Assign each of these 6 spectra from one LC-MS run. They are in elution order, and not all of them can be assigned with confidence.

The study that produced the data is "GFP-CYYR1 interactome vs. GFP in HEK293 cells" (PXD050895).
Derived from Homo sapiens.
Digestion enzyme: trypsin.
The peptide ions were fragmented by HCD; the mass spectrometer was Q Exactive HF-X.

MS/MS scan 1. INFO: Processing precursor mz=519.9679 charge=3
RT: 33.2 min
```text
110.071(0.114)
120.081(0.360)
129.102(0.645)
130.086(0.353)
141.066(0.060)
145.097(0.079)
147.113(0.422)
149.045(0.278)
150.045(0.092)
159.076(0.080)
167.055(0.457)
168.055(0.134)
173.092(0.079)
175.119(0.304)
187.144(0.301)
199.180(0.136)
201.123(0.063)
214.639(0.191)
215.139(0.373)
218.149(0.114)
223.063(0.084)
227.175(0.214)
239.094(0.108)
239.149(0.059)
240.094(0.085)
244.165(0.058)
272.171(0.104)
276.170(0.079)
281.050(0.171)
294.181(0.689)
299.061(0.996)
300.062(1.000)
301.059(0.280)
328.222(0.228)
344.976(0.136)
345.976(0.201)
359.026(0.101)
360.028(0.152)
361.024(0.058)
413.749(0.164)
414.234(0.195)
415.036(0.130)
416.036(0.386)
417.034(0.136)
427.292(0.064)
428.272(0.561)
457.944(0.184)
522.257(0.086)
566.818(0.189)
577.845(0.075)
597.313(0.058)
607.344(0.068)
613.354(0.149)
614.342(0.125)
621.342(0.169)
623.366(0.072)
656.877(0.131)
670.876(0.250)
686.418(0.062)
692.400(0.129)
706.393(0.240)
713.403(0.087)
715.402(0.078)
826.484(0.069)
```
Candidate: ADGGFRPSRVVVVAK
Certainty: fairly confident
Cleavages seen: 4 of 14; Species: Homo sapiens; Observed mass: 1556.882 Da
Marked peaks:
```text
110.071(0.114) = n/a
120.081(0.360) = immonium F
129.102(0.645) = y1-H2O
130.086(0.353) = y1-NH3
141.066(0.060) = n/a
145.097(0.079) = n/a
147.113(0.422) = y1
149.045(0.278) = n/a
150.045(0.092) = n/a
159.076(0.080) = a2
167.055(0.457) = n/a
168.055(0.134) = n/a
173.092(0.079) = n/a
175.119(0.304) = n/a
187.144(0.301) = n/a
199.180(0.136) = n/a
201.123(0.063) = y2-NH3
214.639(0.191) = n/a
215.139(0.373) = n/a
218.149(0.114) = y2
223.063(0.084) = n/a
227.175(0.214) = n/a
239.094(0.108) = n/a
239.149(0.059) = n/a
240.094(0.085) = n/a
244.165(0.058) = n/a
272.171(0.104) = n/a
276.170(0.079) = n/a
281.050(0.171) = n/a
294.181(0.689) = n/a
299.061(0.996) = n/a
300.062(1.000) = n/a
301.059(0.280) = n/a
328.222(0.228) = n/a
344.976(0.136) = n/a
345.976(0.201) = n/a
359.026(0.101) = n/a
360.028(0.152) = n/a
361.024(0.058) = n/a
413.749(0.164) = n/a
414.234(0.195) = n/a
415.036(0.130) = n/a
416.036(0.386) = n/a
417.034(0.136) = n/a
427.292(0.064) = n/a
428.272(0.561) = n/a
457.944(0.184) = y13+++
522.257(0.086) = n/a
566.818(0.189) = n/a
577.845(0.075) = n/a
597.313(0.058) = n/a
607.344(0.068) = n/a
613.354(0.149) = n/a
614.342(0.125) = n/a
621.342(0.169) = b12++
623.366(0.072) = n/a
656.877(0.131) = n/a
670.876(0.250) = b13++
686.418(0.062) = y13++
692.400(0.129) = n/a
706.393(0.240) = b14++
713.403(0.087) = n/a
715.402(0.078) = n/a
826.484(0.069) = n/a
```
Likely interfering peptide: TLLVADPRR (2+, m/z 520.81): y1 175.119, b2 215.139, b3 328.222, b4 427.292, y3 428.272, b6 613.354, y6 713.403, y7 826.484

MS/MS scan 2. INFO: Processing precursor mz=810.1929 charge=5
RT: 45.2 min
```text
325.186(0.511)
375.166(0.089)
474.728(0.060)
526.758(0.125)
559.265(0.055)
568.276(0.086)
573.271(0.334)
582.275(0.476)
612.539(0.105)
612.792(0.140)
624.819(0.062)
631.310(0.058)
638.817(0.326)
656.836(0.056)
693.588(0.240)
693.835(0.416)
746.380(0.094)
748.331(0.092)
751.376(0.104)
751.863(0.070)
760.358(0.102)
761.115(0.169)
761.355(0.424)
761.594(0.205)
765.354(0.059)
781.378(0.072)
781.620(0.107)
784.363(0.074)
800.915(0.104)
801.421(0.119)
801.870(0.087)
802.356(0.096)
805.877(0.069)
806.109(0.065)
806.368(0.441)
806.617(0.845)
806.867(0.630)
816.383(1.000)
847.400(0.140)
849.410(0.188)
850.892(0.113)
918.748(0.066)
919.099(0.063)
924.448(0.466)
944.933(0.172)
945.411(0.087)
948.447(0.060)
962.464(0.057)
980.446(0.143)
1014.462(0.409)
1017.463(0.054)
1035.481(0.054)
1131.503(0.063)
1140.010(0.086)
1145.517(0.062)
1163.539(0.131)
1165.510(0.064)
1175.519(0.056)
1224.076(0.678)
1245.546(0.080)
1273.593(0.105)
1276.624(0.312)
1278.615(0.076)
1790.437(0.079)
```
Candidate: SDVTHHAVTSQLPQVPAGAGSRPIGEQEEEEYETKGGR
Certainty: tentative
Observed mass: 4045.928 Da
Marked peaks:
```text
325.186(0.511) = PQV internal
375.166(0.089) = n/a
474.728(0.060) = b9++
526.758(0.125) = n/a
559.265(0.055) = n/a
568.276(0.086) = n/a
573.271(0.334) = b11-H2O++
582.275(0.476) = b11++
612.539(0.105) = n/a
612.792(0.140) = n/a
624.819(0.062) = n/a
631.310(0.058) = n/a
638.817(0.326) = b12++
656.836(0.056) = n/a
693.588(0.240) = n/a
693.835(0.416) = n/a
746.380(0.094) = n/a
748.331(0.092) = b7
751.376(0.104) = b14++
751.863(0.070) = n/a
760.358(0.102) = y21+++
761.115(0.169) = n/a
761.355(0.424) = n/a
761.594(0.205) = n/a
765.354(0.059) = n/a
781.378(0.072) = n/a
781.620(0.107) = n/a
784.363(0.074) = n/a
800.915(0.104) = b15++
801.421(0.119) = b15++ 13C
801.870(0.087) = n/a
802.356(0.096) = n/a
805.877(0.069) = n/a
806.109(0.065) = n/a
806.368(0.441) = n/a
806.617(0.845) = n/a
806.867(0.630) = n/a
816.383(1.000) = y23+++
847.400(0.140) = b8
849.410(0.188) = y24+++
850.892(0.113) = n/a
918.748(0.066) = n/a
919.099(0.063) = n/a
924.448(0.466) = y26+++
944.933(0.172) = n/a
945.411(0.087) = n/a
948.447(0.060) = b9
962.464(0.057) = n/a
980.446(0.143) = n/a
1014.462(0.409) = n/a
1017.463(0.054) = b10-H2O
1035.481(0.054) = b10
1131.503(0.063) = y21-NH3++
1140.010(0.086) = y21++
1145.517(0.062) = b11-H2O
1163.539(0.131) = b11
1165.510(0.064) = n/a
1175.519(0.056) = n/a
1224.076(0.678) = y23++
1245.546(0.080) = n/a
1273.593(0.105) = y24++
1276.624(0.312) = b12
1278.615(0.076) = n/a
1790.437(0.079) = n/a
```

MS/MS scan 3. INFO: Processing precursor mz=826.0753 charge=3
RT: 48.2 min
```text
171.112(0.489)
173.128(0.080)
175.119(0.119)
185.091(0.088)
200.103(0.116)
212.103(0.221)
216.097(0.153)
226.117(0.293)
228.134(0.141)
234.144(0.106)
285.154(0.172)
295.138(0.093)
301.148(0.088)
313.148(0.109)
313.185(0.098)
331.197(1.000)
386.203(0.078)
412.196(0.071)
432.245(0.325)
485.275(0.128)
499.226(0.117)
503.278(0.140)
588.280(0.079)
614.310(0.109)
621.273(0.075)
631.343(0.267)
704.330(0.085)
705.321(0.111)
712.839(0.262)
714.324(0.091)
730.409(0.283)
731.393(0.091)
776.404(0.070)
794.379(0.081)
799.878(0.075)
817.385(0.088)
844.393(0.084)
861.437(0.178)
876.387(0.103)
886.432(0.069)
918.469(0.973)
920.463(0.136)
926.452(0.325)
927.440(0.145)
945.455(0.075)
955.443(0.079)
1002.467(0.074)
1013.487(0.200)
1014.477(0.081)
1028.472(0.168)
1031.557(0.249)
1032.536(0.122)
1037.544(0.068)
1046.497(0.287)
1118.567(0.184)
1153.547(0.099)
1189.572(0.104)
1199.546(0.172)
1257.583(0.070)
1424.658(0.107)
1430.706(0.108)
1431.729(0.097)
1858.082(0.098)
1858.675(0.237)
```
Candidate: VANTSSFHTTPNTSLGMVQATPSK
Certainty: confident
Cleavages seen: 17 of 23; Species: Homo sapiens; Observed mass: 2475.204 Da
Marked peaks:
```text
171.112(0.489) = b2
173.128(0.080) = n/a
175.119(0.119) = n/a
185.091(0.088) = PS internal
200.103(0.116) = QA internal
212.103(0.221) = PN internal
216.097(0.153) = NT internal
226.117(0.293) = n/a
228.134(0.141) = VQ internal
234.144(0.106) = y2
285.154(0.172) = b3
295.138(0.093) = TPN-H2O internal
301.148(0.088) = QAT internal
313.148(0.109) = TPN internal
313.185(0.098) = y3-H2O
331.197(1.000) = y3
386.203(0.078) = b4
412.196(0.071) = n/a
432.245(0.325) = y4
485.275(0.128) = y5-H2O
499.226(0.117) = n/a
503.278(0.140) = y5
588.280(0.079) = n/a
614.310(0.109) = y6-NH3
621.273(0.075) = n/a
631.343(0.267) = y6
704.330(0.085) = n/a
705.321(0.111) = n/a
712.839(0.262) = n/a
714.324(0.091) = b14-H2O++
730.409(0.283) = y7
731.393(0.091) = n/a
776.404(0.070) = n/a
794.379(0.081) = n/a
799.878(0.075) = b16-NH3++
817.385(0.088) = n/a
844.393(0.084) = b8
861.437(0.178) = y8
876.387(0.103) = n/a
886.432(0.069) = n/a
918.469(0.973) = y9
920.463(0.136) = n/a
926.452(0.325) = n/a
927.440(0.145) = b9-H2O
945.455(0.075) = b9
955.443(0.079) = n/a
1002.467(0.074) = n/a
1013.487(0.200) = n/a
1014.477(0.081) = b20-NH3++
1028.472(0.168) = b10-H2O
1031.557(0.249) = y10
1032.536(0.122) = n/a
1037.544(0.068) = n/a
1046.497(0.287) = b10
1118.567(0.184) = y11
1153.547(0.099) = y22++
1189.572(0.104) = n/a
1199.546(0.172) = n/a
1257.583(0.070) = b12
1424.658(0.107) = n/a
1430.706(0.108) = y14
1431.729(0.097) = n/a
1858.082(0.098) = n/a
1858.675(0.237) = n/a
```

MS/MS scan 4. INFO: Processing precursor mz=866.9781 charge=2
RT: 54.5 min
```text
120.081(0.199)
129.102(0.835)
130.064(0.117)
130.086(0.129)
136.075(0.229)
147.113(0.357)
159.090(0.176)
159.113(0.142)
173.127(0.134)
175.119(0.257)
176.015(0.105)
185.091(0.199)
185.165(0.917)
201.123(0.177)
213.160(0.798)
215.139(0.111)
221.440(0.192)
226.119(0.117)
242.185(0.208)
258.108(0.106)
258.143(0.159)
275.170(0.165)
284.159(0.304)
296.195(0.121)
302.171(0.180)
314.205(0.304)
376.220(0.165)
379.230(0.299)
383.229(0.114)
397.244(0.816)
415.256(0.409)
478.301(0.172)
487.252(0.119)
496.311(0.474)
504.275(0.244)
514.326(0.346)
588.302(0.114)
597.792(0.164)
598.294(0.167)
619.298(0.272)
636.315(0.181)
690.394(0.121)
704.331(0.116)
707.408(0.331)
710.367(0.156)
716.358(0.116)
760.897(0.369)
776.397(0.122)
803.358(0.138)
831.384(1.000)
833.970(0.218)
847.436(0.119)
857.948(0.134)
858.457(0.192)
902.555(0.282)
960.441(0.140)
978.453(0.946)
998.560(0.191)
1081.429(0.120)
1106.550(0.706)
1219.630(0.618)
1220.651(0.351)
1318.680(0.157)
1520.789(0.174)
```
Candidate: VITTVLKFPDDQTQK
Certainty: confident
Cleavages seen: 12 of 14; Species: Homo sapiens; Observed mass: 1731.942 Da
Marked peaks:
```text
120.081(0.199) = immonium F
129.102(0.835) = y1-H2O
130.064(0.117) = n/a
130.086(0.129) = y1-NH3
136.075(0.229) = n/a
147.113(0.357) = y1
159.090(0.176) = n/a
159.113(0.142) = n/a
173.127(0.134) = TV-CO internal
175.119(0.257) = n/a
176.015(0.105) = n/a
185.091(0.199) = n/a
185.165(0.917) = a2
201.123(0.177) = TV internal
213.160(0.798) = b2
215.139(0.111) = IT internal
221.440(0.192) = n/a
226.119(0.117) = n/a
242.185(0.208) = LK internal
258.108(0.106) = n/a
258.143(0.159) = y2-NH3
275.170(0.165) = y2
284.159(0.304) = TTV-H2O internal
296.195(0.121) = b3-H2O
302.171(0.180) = TTV internal
314.205(0.304) = b3
376.220(0.165) = y3
379.230(0.299) = n/a
383.229(0.114) = n/a
397.244(0.816) = b4-H2O
415.256(0.409) = b4
478.301(0.172) = n/a
487.252(0.119) = y4-NH3
496.311(0.474) = b5-H2O
504.275(0.244) = y4
514.326(0.346) = b5
588.302(0.114) = n/a
597.792(0.164) = n/a
598.294(0.167) = n/a
619.298(0.272) = y5
636.315(0.181) = n/a
690.394(0.121) = n/a
704.331(0.116) = n/a
707.408(0.331) = n/a
710.367(0.156) = y12++
716.358(0.116) = n/a
760.897(0.369) = y13++
776.397(0.122) = n/a
803.358(0.138) = n/a
831.384(1.000) = y7
833.970(0.218) = n/a
847.436(0.119) = n/a
857.948(0.134) = n/a
858.457(0.192) = p-NH3++
902.555(0.282) = b8
960.441(0.140) = y8-H2O
978.453(0.946) = y8
998.560(0.191) = n/a
1081.429(0.120) = n/a
1106.550(0.706) = y9
1219.630(0.618) = y10
1220.651(0.351) = n/a
1318.680(0.157) = y11
1520.789(0.174) = y13
```

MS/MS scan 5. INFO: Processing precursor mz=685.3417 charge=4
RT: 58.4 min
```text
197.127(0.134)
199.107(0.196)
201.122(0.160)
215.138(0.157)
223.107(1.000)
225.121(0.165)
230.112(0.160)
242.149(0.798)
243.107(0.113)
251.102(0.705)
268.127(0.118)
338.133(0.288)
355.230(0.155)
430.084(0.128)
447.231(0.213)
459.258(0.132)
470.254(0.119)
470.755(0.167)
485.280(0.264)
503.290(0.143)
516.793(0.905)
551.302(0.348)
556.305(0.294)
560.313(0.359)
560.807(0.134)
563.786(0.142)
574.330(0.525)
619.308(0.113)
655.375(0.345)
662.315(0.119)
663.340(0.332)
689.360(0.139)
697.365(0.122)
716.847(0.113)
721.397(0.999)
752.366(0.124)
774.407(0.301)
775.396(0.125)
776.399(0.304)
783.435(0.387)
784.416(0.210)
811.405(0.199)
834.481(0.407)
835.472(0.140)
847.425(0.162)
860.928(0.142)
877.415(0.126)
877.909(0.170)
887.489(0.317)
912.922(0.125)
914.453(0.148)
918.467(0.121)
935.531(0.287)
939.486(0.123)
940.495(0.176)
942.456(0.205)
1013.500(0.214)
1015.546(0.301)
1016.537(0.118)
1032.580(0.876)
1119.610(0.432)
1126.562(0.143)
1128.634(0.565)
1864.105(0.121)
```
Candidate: KENALVQMADANQAQLAMNHLSGQR
Certainty: confident
Cleavages seen: 12 of 24; Species: Homo sapiens; Observed mass: 2737.338 Da
Marked peaks:
```text
197.127(0.134) = n/a
199.107(0.196) = n/a
201.122(0.160) = n/a
215.138(0.157) = n/a
223.107(1.000) = n/a
225.121(0.165) = n/a
230.112(0.160) = n/a
242.149(0.798) = n/a
243.107(0.113) = n/a
251.102(0.705) = n/a
268.127(0.118) = n/a
338.133(0.288) = n/a
355.230(0.155) = n/a
430.084(0.128) = n/a
447.231(0.213) = y4
459.258(0.132) = n/a
470.254(0.119) = n/a
470.755(0.167) = n/a
485.280(0.264) = n/a
503.290(0.143) = n/a
516.793(0.905) = n/a
551.302(0.348) = n/a
556.305(0.294) = b5
560.313(0.359) = y5
560.807(0.134) = n/a
563.786(0.142) = y10++
574.330(0.525) = n/a
619.308(0.113) = y11-NH3++
655.375(0.345) = b6
662.315(0.119) = n/a
663.340(0.332) = y12++
689.360(0.139) = n/a
697.365(0.122) = y6
716.847(0.113) = n/a
721.397(0.999) = n/a
752.366(0.124) = n/a
774.407(0.301) = n/a
775.396(0.125) = y14-H2O++
776.399(0.304) = n/a
783.435(0.387) = b7
784.416(0.210) = n/a
811.405(0.199) = y7
834.481(0.407) = n/a
835.472(0.140) = n/a
847.425(0.162) = n/a
860.928(0.142) = n/a
877.415(0.126) = y16++
877.909(0.170) = y16++ 13C
887.489(0.317) = n/a
912.922(0.125) = n/a
914.453(0.148) = n/a
918.467(0.121) = n/a
935.531(0.287) = n/a
939.486(0.123) = n/a
940.495(0.176) = n/a
942.456(0.205) = y8
1013.500(0.214) = y9
1015.546(0.301) = n/a
1016.537(0.118) = n/a
1032.580(0.876) = n/a
1119.610(0.432) = n/a
1126.562(0.143) = y10
1128.634(0.565) = n/a
1864.105(0.121) = n/a
```
Likely interfering peptide: SYSPTLFAQTVR (2+, m/z 685.36): b2 251.102, b3 338.133, y4 503.290, y5 574.330, y6 721.397, y7 834.481, y8 935.531, y9 1032.580, y10 1119.610

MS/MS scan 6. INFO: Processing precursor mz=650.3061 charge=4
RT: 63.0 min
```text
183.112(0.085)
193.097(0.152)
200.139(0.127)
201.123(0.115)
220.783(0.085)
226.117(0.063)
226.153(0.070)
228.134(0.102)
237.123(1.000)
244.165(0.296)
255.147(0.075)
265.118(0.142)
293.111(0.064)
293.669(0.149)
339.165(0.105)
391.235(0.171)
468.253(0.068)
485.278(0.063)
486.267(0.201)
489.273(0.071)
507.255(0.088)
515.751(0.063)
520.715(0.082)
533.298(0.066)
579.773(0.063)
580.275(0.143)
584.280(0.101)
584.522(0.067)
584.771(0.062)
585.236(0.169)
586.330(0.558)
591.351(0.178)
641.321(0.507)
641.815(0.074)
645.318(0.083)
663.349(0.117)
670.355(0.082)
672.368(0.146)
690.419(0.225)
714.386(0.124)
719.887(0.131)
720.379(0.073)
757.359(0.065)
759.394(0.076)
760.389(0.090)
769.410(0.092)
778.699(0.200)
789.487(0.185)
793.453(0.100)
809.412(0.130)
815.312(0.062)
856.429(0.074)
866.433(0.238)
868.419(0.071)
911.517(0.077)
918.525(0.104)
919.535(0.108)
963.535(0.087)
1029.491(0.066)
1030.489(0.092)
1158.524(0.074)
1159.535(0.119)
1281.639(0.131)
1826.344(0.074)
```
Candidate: TYPGVM(ox)HSSCPQEMAAVKEFLEK
Certainty: tentative
Alternatives: TYPGVMHSSCPQEM(ox)AAVKEFLEK (doubtful)
Observed mass: 2597.195 Da
Marked peaks (first sequence):
```text
183.112(0.085) = n/a
193.097(0.152) = n/a
200.139(0.127) = n/a
201.123(0.115) = n/a
220.783(0.085) = n/a
226.117(0.063) = n/a
226.153(0.070) = n/a
228.134(0.102) = n/a
237.123(1.000) = a2
244.165(0.296) = n/a
255.147(0.075) = n/a
265.118(0.142) = b2
293.111(0.064) = n/a
293.669(0.149) = n/a
339.165(0.105) = n/a
391.235(0.171) = n/a
468.253(0.068) = n/a
485.278(0.063) = n/a
486.267(0.201) = n/a
489.273(0.071) = n/a
507.255(0.088) = n/a
515.751(0.063) = n/a
520.715(0.082) = n/a
533.298(0.066) = n/a
579.773(0.063) = n/a
580.275(0.143) = n/a
584.280(0.101) = y21++++
584.522(0.067) = n/a
584.771(0.062) = n/a
585.236(0.169) = n/a
586.330(0.558) = n/a
591.351(0.178) = n/a
641.321(0.507) = n/a
641.815(0.074) = n/a
645.318(0.083) = y17+++
663.349(0.117) = n/a
670.355(0.082) = n/a
672.368(0.146) = n/a
690.419(0.225) = n/a
714.386(0.124) = n/a
719.887(0.131) = n/a
720.379(0.073) = n/a
757.359(0.065) = n/a
759.394(0.076) = n/a
760.389(0.090) = y13++
769.410(0.092) = n/a
778.699(0.200) = y21+++
789.487(0.185) = n/a
793.453(0.100) = y6
809.412(0.130) = n/a
815.312(0.062) = n/a
856.429(0.074) = n/a
866.433(0.238) = n/a
868.419(0.071) = n/a
911.517(0.077) = n/a
918.525(0.104) = n/a
919.535(0.108) = n/a
963.535(0.087) = y8
1029.491(0.066) = n/a
1030.489(0.092) = n/a
1158.524(0.074) = y21-H2O++
1159.535(0.119) = n/a
1281.639(0.131) = n/a
1826.344(0.074) = n/a
```
Likely interfering peptide: ERVTPPEGYEVVTVFPK (3+, m/z 649.68): y2 244.165, y3 391.235, b4 486.267, y5 591.351, y6 690.419, y7 789.487, b7 809.412, b8 866.433, y8 918.525, b9 1029.491